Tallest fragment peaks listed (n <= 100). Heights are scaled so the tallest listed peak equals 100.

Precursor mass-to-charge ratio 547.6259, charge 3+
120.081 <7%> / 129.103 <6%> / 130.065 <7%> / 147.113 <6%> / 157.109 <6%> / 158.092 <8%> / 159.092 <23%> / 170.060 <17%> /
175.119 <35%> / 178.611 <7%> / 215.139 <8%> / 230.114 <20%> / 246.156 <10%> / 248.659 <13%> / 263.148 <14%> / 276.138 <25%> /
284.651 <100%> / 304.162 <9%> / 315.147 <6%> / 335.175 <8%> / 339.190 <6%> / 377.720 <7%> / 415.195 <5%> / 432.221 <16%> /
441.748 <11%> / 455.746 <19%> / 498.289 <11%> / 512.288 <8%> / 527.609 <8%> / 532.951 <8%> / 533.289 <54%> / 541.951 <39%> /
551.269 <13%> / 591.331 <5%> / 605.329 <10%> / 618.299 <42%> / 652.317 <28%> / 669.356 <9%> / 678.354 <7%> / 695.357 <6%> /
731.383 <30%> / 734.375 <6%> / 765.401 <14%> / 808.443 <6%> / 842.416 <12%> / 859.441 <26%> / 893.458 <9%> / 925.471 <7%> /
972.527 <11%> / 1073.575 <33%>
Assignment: (carb)-RRPDTLQLWQER - 99%
Modified residues: carbamylation on the N-terminus | Mass error: +1.0 ppm | Backbone bonds with an ion: 9 of 11 | Protein: Leucine-rich repeat and calponin homology domain-containing protein 4 (LRCH4, O75427) | Observed mass: 1639.856 Da | Order taken from the database: R1-R2, P3-D4
Matched peaks: 157.109 -> y1-H2O, 158.092 -> y1-NH3, 159.092 -> immonium W, 175.119 -> y1, 178.611 -> b2++, 215.139 -> TL internal, 276.138 -> b4-NH3++, 284.651 -> b4++, 304.162 -> y2, 315.147 -> WQ internal, 335.175 -> b5++, 339.190 -> b2-NH3, 415.195 -> y3-NH3, 432.221 -> y3, 455.746 -> b7++, 512.288 -> b8++, 541.951 -> p-NH3+++, 551.269 -> b4-NH3, 605.329 -> b9++, 618.299 -> y4, 652.317 -> b5-NH3, 731.383 -> y5, 765.401 -> b6-NH3, 842.416 -> y6-NH3, 859.441 -> y6, 893.458 -> b7-NH3, 972.527 -> y7, 1073.575 -> y8

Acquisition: Taxon: Homo sapiens. Proteolytic enzyme: trypsin. Peptide fragmentation: HCD.